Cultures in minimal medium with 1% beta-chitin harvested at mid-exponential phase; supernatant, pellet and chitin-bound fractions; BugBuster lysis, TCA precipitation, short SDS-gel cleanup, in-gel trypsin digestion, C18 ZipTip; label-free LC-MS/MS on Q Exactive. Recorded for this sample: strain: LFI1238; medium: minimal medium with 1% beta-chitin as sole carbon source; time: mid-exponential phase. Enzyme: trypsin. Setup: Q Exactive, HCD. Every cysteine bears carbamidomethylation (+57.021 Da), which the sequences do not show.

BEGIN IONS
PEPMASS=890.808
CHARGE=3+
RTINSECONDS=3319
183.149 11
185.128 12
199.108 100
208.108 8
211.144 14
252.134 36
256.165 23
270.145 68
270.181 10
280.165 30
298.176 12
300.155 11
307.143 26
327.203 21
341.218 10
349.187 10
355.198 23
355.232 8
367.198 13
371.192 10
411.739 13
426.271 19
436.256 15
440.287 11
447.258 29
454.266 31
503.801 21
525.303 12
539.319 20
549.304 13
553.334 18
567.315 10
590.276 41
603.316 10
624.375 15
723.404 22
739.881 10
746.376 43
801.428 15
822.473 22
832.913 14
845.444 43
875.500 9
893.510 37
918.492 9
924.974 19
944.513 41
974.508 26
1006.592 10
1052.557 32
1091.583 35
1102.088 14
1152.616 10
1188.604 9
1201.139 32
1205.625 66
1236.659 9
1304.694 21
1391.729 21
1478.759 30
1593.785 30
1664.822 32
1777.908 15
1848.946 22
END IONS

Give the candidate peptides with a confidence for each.
TPAPTVGVVALADSSVNFVVRPWCK, 95%

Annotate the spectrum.
185.128 → internal AL
199.108 → b2
252.134 → b3-18
256.165 → internal VGV
270.145 → b3
270.181 → internal VVA
280.165 → internal PTV-18
298.176 → internal PTV
300.155 → internal LAD
307.143 → y2
327.203 → internal GVVA
349.187 → b4-18
355.198 → internal PTVG
355.232 → internal VGVV
367.198 → b4
371.192 → internal ALAD
454.266 → internal PTVGV
539.319 → a6
549.304 → b6-18
553.334 → internal PTVGVV
567.315 → b6
590.276 → y4
603.316 → y9^2+
723.404 → b8
739.881 → y12^2+
746.376 → y5
822.473 → b9
832.913 → y14^2+
845.444 → y6
875.500 → b10-18
893.510 → b10
924.974 → y16^2+
944.513 → y7
974.508 → y17^2+
1006.592 → b11
1052.557 → y19^2+
1091.583 → y8
1102.088 → y20^2+
1152.616 → y21^2+
1188.604 → y9-17
1201.139 → y22^2+
1205.625 → y9
1236.659 → y23^2+
1304.694 → y10
1391.729 → y11
1478.759 → y12
1593.785 → y13
1664.822 → y14
1777.908 → y15
1848.946 → y16

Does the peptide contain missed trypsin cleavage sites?
It has none.